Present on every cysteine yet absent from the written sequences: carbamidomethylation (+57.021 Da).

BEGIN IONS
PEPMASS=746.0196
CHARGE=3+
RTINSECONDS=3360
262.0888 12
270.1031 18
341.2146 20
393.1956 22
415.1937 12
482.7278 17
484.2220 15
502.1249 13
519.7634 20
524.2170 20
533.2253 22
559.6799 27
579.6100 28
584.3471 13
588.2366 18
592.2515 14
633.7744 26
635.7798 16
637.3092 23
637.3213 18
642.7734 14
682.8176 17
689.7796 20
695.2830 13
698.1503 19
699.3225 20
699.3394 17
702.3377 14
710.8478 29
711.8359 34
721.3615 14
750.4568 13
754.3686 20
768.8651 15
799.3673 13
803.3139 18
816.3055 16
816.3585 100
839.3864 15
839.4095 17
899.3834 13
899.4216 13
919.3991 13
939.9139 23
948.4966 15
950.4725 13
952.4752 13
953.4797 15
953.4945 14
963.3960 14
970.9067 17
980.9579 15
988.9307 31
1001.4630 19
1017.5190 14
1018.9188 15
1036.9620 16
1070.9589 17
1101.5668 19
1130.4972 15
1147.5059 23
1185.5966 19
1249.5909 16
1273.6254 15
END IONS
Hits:
#1 RGQMDLDFPSHLMSMETLK	0.90
PTMs: none | Theoretical neutral mass: 2235.0486 Da | Mass error: -5.2 ppm | Matched intensity: 30% | Bonds covered: 6 of 18 | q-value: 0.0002
Peak identities:
m/z 633.7744: b11-H2O 2+
m/z 637.3213: y11 2+
m/z 699.3394: b12 2+
m/z 702.3377: y12-NH3 2+
m/z 710.8478: y12 2+
m/z 799.3673: b14-H2O 2+
m/z 816.3585: b7
m/z 839.4095: y7
m/z 952.4752: y8
m/z 953.4797: y8 13C
m/z 988.9307: b17 2+
m/z 1036.9620: b18-NH3 2+
m/z 1130.4972: b10-NH3
m/z 1147.5059: b10
m/z 1273.6254: y11

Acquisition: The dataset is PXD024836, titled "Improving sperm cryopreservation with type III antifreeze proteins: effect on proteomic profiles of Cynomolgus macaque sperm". Experimental condition: organism: Macaca fascicularis; material: sperm. The enzyme used for digestion was trypsin. The peptides were measured on timsTOF Pro.